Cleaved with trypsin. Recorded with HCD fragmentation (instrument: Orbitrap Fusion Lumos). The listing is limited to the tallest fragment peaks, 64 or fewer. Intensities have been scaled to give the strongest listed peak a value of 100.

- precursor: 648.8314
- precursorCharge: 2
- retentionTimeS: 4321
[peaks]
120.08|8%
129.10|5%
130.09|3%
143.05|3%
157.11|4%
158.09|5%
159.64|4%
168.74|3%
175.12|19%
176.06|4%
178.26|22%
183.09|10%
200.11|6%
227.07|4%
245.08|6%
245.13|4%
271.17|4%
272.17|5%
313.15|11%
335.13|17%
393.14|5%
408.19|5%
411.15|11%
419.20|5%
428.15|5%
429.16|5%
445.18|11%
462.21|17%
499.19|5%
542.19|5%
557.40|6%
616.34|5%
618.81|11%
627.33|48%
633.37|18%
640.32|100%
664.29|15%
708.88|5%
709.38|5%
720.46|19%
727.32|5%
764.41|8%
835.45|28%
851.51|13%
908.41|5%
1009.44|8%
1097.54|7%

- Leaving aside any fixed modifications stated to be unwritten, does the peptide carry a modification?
  Yes. The peptide carries the following: carbamylation on the N-terminus.

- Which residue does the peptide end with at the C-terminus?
  Arginine (R).

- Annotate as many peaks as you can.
  175.12	y1
633.37	y5
764.41	y6
835.45	y7
1097.54	y9
200.11	b1
462.21	b3
664.29	b5
908.41	b7
1009.44	b8
157.11	y1-H2O
158.09	y1-NH3
271.17	y2-NH3
616.34	y5-NH3
445.18	b3-NH3
640.32	p-NH3++
245.13	PF internal
120.08	imm(F)

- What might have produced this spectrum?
  - (carb)-RFDAMPFTLR - 90%

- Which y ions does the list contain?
  y1, y5, y6, y7 and y9.

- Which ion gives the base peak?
  The annotation at m/z 640.32 is p-NH3++, which stands for the whole peptide after loss of ammonia.